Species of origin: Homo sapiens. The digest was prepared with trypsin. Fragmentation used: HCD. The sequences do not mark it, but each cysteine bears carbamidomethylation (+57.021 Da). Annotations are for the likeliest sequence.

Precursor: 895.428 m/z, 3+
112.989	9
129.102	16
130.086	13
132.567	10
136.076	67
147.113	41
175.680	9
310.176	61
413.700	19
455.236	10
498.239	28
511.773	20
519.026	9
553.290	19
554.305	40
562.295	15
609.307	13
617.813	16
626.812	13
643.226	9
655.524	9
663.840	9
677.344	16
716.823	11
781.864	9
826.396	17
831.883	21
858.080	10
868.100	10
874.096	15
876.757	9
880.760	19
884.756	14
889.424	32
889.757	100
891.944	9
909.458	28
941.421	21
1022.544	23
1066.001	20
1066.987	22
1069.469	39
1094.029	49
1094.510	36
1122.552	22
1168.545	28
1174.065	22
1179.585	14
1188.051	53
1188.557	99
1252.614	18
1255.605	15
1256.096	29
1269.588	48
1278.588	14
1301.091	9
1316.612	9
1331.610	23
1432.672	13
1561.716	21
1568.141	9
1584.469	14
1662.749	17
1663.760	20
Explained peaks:
- y(1)-H2O, 129.10
- y(1)-NH3, 130.09
- imm. Y, 136.08
- y(1), 147.11
- y(2), 310.18
- y(7)(2+), 413.70
- b(9)(2+), 455.24
- y(4), 498.24
- b(10)(2+), 511.77
- b(11)-H2O(2+), 553.29
- b(5), 554.31
- b(11)(2+), 562.30
- b(12)-H2O(2+), 617.81
- b(12)(2+), 626.81
- b(13)(2+), 677.34
- y(12)(2+), 716.82
- y(7), 826.40
- y(14)(2+), 831.88
- p-H2O(3+), 889.42
- p-NH3(3+), 889.76
- b(9), 909.46
- y(8), 941.42
- b(10), 1022.54
- y(19)(2+), 1066.00
- y(9), 1069.47
- b(20)(2+), 1094.03
- b(21)(2+), 1122.55
- y(10), 1168.55
- b(22)(2+), 1188.05
- b(22)(2+) M+1, 1188.56
- b(12), 1252.61
- b(23)(2+), 1269.59
- y(11), 1331.61
- y(12), 1432.67
- y(13), 1561.72
- y(14), 1662.75
- y(14) M+1, 1663.76
Ranked matches:
* [+42.0106]-ARVANPSGNLTETYVQDRGDGMYK | high
Calculated mass: 2683.2660 Da | Explained intensity: 75% | Taxon: Homo sapiens | Observed mass: 2683.262 Da